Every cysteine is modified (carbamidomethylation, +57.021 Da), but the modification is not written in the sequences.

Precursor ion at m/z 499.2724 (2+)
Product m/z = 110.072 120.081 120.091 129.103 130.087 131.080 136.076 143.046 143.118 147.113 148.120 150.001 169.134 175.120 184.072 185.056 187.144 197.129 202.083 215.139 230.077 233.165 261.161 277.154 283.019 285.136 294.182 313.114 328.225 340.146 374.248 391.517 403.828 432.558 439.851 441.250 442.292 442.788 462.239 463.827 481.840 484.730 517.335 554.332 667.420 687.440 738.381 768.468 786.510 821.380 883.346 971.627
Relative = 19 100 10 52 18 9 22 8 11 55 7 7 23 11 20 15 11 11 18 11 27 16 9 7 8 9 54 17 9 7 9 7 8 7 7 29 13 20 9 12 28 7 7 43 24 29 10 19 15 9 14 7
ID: NDTILFFK
Chance of being right: 99%
Other contenders: n/a
Modifications: none
Monoisotopic mass: 996.5280 Da
Mass error: +2.2 ppm
Explained intensity: 57%
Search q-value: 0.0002
Precursor neutral mass: 996.530 Da
Stretches of unproven order: N1-D2
Ion assignments: Imm-F (120.08); y1-H2O (129.10); y1-NH3 (130.09); y1 (147.11); internal TI-CO (187.14); internal TI-H2O (197.13); a2 (202.08); internal TI (215.14); b2 (230.08); internal LF-CO (233.17); internal LF (261.16); y2-NH3 (277.15); y2 (294.18); b3-H2O (313.11); internal TIL (328.23); y3 (441.25); y4 (554.33); y5 (667.42); y6 (768.47)

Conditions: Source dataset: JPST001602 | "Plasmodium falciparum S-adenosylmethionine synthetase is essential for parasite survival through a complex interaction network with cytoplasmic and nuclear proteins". Experimental condition: organism: Plasmodium falciparum; strain: NF54; extract: streptavidin pull-down of biotinylated proteins; method: nanoLC-MS/MS Orbitrap Exploris 480 DDA positive mode. Proteins were cut into peptides with trypsin. Fragmentation technique: HCD.